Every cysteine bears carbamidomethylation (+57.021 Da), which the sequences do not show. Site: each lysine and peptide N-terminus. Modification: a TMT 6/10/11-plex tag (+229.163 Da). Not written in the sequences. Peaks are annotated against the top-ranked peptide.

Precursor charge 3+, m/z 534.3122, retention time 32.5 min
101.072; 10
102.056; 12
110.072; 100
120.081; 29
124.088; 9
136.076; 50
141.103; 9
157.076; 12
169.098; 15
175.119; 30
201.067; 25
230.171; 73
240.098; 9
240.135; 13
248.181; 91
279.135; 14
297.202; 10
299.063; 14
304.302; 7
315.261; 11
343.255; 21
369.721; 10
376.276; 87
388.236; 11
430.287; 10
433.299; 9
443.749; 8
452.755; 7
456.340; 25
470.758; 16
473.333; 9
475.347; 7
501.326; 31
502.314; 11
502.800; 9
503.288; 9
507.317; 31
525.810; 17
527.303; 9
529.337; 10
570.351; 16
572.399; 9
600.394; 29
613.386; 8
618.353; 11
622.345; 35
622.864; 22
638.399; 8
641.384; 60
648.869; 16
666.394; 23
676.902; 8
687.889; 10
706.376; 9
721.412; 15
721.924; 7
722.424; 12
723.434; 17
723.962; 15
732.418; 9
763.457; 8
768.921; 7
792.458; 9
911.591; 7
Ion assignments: y1 376.276 | y2 507.317 | y3 622.345 | y4 721.412 | y5 792.458 | b4 570.351 | b5 641.384 | a5 613.386 | APA internal 240.135 | cleaved tag 230.171
Best match: TAPAAPAAVDMK (firm)
PTMs: only the fixed ones | Chemical formula: C65[13C]8H123N15[15N]2O20S | Theoretical neutral mass: 1599.9060 Da | Intensity explained: 28% | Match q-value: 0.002 | Source protein: 5'-nucleotidase domain containing 3 (Nt5dc3, D3ZAI6) | Termini: one end was not made by the enzyme | Residues the ladder does not order: T1-A4, P6-A7

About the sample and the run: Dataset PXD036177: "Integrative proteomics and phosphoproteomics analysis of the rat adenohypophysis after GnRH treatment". Source organism: Rattus norvegicus. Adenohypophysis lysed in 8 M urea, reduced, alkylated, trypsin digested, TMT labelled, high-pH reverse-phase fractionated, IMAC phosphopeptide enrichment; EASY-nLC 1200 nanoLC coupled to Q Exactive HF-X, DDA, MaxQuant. Sample conditions: material: adenohypophysis; multiplexed conditions: negative control and GnRH (gonadorelin) treated. The digesting enzyme was trypsin. Fragmentation | HCD.